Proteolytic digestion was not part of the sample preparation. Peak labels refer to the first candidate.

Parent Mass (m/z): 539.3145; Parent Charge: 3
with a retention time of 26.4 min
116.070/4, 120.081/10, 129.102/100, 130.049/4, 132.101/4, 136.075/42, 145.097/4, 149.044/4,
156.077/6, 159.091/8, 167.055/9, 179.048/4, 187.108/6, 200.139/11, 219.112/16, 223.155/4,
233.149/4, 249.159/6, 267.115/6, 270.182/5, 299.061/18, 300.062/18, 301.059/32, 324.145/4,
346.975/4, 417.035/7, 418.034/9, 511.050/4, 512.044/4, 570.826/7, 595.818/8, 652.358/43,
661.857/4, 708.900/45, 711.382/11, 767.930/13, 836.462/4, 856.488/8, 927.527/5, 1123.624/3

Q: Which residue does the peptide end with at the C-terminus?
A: Leucine or isoleucine (L/I).

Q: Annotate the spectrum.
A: y1 +L = 132.101 | y2 +T = 233.149 | y7 = 856.488 | y8 +A = 927.527 | y10++ +GR = 570.826 | y11++ +Y = 652.358 | y12++ +L = 708.900 | b2 +AK = 200.139 | y10-NH3 = 1123.624 | imm Y = 136.075

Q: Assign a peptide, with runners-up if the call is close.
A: AKLYGRAPQLRETL [99%]

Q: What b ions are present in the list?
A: b2.

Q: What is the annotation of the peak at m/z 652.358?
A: The signal at m/z 652.358 is annotated y11++: the last 11 residues (YGRAPQLRETL), charge 2+.

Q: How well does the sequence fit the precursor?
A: Error +0.7 ppm vs. calculated m/z 539.3141.